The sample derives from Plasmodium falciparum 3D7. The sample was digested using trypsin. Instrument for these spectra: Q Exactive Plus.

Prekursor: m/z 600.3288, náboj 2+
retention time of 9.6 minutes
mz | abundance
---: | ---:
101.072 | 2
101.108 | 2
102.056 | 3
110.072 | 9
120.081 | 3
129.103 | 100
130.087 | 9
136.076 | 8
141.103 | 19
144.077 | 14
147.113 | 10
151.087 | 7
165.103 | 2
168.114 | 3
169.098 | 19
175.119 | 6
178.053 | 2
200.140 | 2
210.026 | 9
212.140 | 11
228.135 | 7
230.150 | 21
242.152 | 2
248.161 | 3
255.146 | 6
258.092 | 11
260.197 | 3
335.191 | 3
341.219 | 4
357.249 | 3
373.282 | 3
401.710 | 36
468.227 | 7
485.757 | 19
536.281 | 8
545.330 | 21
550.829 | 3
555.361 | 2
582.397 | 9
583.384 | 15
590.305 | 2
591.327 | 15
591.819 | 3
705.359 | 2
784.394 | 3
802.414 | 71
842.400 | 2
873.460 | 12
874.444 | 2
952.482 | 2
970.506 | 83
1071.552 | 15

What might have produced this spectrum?
KTPAPC[+57.0215]PLSTK (99%)

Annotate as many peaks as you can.
101.108	a1
129.103	y1-H2O
130.087	y1-NH3
141.103	PA-CO internal
147.113	y1
169.098	PA internal
212.140	b2-H2O
230.150	b2
248.161	y2
258.092	PC[+57.0215] internal
335.191	y3
401.710	y7++
468.227	PC[+57.0215]PL internal
485.757	y9++
536.281	y10++
545.330	y5
591.327	precursor-H2O++
591.819	precursor-NH3++
705.359	y6
784.394	y7-H2O
802.414	y7
873.460	y8
970.506	y9
1071.552	y10

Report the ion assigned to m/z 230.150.
The m/z 230.150 peak is b2, meaning the first 2 residues (KT), charge 1+.